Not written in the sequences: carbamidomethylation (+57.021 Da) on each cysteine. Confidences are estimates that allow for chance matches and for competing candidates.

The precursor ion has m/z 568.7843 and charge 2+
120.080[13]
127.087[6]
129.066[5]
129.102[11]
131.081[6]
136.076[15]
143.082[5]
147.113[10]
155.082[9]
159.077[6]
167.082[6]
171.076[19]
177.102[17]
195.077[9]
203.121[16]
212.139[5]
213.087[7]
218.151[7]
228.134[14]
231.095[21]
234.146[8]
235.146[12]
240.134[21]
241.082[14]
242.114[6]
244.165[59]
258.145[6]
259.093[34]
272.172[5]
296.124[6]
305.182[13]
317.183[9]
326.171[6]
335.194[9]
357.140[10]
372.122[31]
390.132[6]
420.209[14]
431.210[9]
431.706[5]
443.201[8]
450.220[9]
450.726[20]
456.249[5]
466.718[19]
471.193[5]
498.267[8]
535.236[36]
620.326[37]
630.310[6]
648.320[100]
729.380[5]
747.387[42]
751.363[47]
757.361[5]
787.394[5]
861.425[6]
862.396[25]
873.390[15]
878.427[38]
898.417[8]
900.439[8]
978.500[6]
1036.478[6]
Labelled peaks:
  147.113 y(1) +K
  234.146 y(2) +S
  335.194 y(3) +T
  450.220 y(4) +D
  620.326 y(6) +GL
  751.363 y(7) +M
  978.500 y(9) +VQ
  159.077 b(2) +GT
  258.145 b(3) +V
  129.102 y(1)-H2O
  317.183 y(3)-H2O
  861.425 y(8)-H2O
  862.396 y(8)-NH3
  431.210 y(8)-H2O 2+
  431.706 y(8)-NH3 2+
  240.134 b(3)-H2O
  131.081 a(2)
Possible peptides:
1. GTVQMGLDTSK, 0.99
Calculated mass: 1135.5543 Da | Bonds covered: 8 of 10 | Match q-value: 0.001 | Neutral mass: 1135.554 Da
Likely interfering peptide: EEMVLDDSAK/2 at m/z 568.76, with y(2) 218.151, b(2) 259.093, y(3) 305.182, b(3) 390.132, y(4) 420.209, y(5) 535.236, y(6) 648.320, y(7) 747.387, y(8) 878.427

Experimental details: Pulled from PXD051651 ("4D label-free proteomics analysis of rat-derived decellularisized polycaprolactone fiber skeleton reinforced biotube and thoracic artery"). The specimen is from Rattus norvegicus. Experimental condition: material: decellularized polycaprolactone fiber reinforced biotube. Peptides were generated by digestion with trypsin. Acquisition: HCD on Orbitrap Fusion.